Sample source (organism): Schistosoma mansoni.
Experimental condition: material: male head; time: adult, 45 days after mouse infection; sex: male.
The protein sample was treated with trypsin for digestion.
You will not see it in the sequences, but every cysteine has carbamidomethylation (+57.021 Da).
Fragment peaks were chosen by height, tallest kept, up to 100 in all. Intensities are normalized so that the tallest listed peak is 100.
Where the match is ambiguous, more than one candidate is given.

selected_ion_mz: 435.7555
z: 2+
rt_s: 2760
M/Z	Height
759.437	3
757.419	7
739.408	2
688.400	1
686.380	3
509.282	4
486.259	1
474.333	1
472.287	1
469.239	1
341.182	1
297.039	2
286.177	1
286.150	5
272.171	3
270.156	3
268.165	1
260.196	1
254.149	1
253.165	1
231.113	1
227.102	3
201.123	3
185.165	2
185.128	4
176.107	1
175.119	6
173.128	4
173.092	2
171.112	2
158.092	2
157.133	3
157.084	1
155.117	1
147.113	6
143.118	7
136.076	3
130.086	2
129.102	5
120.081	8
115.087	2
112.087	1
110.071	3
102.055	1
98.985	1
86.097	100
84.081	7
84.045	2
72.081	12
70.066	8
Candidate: LSSPTLPR
ID confidence: about even, 50%
Also possible: ISSPTLPR - about even, 50%
The sequence fits with Ile and with Leu.
Neutral mass: 869.496 Da
Identified fragments (best match): 70.066 -> immonium P; 86.097 -> immonium L/I; 112.087 -> immonium R-NH3; 158.092 -> y1-NH3; 173.128 -> a2; 175.119 -> y1; 201.123 -> b2; 272.171 -> y2; 486.259 -> b5; 739.408 -> y7-H2O; 757.419 -> y7